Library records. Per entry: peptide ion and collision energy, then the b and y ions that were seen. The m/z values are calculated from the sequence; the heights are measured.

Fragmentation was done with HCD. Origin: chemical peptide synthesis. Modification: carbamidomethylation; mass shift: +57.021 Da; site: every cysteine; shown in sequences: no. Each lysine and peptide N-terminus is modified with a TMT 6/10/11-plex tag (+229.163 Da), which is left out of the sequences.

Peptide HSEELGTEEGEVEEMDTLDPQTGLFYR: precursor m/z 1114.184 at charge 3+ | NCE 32
175.119 100 y1
338.182 80 y2
356.677 20 b4(2+)
367.229 90 b1
413.219 30 b5(2+)
441.730 60 b6(2+)
485.251 110 y3
491.261 60 y8(2+)
492.253 50 b7(2+)
556.775 100 b8(2+)
583.304 60 b3
621.296 160 b9(2+)
649.807 180 b10(2+)
655.356 110 y5
712.346 150 b4
713.354 50 y12(2+)
714.328 400 b11(2+)
756.404 80 y6
763.862 100 b12(2+)
825.430 220 b5
828.384 110 b13(2+)
882.452 100 b6
884.462 50 y7
892.905 80 b14(2+)
981.515 999 y8
983.500 290 b7
1096.542 170 y9
1112.542 110 b8
1209.626 70 y10
1241.585 60 b9
1298.606 60 b10
1310.674 60 y11
1425.701 40 y12
1428.650 80 b24(2+)
1526.717 40 b12

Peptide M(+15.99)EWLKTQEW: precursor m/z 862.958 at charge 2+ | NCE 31
205.097 143 y1
377.206 143 b1
506.248 285 b2
581.838 285 b5(2+)
632.362 143 b6(2+)
692.328 143 b3
696.391 428 b7(2+)
760.913 999 b8(2+)
805.412 285 b4
920.504 856 y5
1033.588 571 y6
1219.667 714 y7
1348.710 571 y8

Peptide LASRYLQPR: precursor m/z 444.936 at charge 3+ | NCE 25
175.119 210 y1
272.172 280 y2
329.216 629 b4(2+)
343.254 80 b1
400.230 270 y3
410.748 70 b5(2+)
414.291 190 b2
416.743 60 y6(2+)
467.290 280 b6(2+)
495.778 170 y8(2+)
501.323 120 b3
513.314 280 y4
531.319 999 b7(2+)
579.845 220 b8(2+)
676.378 440 y5

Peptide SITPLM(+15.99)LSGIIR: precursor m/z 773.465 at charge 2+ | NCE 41
175.119 280 y1
288.203 40 y2
317.202 390 b1
401.287 20 y3
430.286 250 b2
458.309 70 y4
508.302 10 y9(2+)
531.334 360 b3
545.341 50 y5
658.425 70 y6
741.471 999 b5
888.506 30 b6
1001.590 10 b7
1015.597 10 y9
1145.644 10 b9

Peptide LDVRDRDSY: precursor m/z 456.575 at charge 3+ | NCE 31
182.081 30 y1
343.254 30 b1
414.742 10 b5(2+)
455.723 999 y7(2+)
458.281 769 b2
540.241 20 y4
655.268 30 y5

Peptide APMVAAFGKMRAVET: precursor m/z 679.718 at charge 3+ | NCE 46
120.066 60 y1
301.207 999 b1
398.260 130 b2
529.301 609 b3
560.821 20 y8(2+)
575.315 40 y5
628.369 370 b4
666.399 40 b9(2+)
669.874 20 y10(2+)
699.406 240 b5
705.392 40 y11(2+)
706.355 40 y6
731.919 10 b10(2+)
754.926 20 y12(2+)
770.443 110 b6
820.447 30 y13(2+)
868.973 40 y14(2+)
917.512 20 b7
974.533 50 b8
1063.613 20 y7
1120.635 60 y8
1267.703 50 y9
1338.740 60 y10
1409.777 90 y11
1508.846 20 y12